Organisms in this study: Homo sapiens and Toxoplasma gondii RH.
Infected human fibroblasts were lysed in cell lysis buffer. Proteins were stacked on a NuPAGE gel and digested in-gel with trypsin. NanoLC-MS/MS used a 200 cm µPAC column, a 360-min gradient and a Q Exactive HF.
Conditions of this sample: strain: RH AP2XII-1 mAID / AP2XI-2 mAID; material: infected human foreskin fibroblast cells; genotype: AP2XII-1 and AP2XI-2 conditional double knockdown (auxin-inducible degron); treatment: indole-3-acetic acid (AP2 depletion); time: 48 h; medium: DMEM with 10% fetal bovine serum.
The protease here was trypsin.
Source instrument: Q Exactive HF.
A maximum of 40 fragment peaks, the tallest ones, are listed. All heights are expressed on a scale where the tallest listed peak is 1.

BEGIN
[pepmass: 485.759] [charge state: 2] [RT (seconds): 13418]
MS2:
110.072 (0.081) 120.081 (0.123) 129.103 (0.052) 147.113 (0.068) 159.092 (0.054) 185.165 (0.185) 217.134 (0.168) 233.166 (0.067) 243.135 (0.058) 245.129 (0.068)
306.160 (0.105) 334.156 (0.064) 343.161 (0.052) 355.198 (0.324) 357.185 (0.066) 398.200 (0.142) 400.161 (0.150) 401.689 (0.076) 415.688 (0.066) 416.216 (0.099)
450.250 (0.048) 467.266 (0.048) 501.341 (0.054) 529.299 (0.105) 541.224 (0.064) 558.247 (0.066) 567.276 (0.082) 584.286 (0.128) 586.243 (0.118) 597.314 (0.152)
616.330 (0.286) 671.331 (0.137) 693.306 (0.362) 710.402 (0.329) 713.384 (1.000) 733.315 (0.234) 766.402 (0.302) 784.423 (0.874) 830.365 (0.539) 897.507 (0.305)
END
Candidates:
1) LSGPWSRPA (prob. 25%)
Neutral mass: 969.503 Da
Interpreted peaks:
  616.330 y(5)
  713.384 y(6)
  355.198 b(4)
  784.423 b(7)
  159.092 immonium W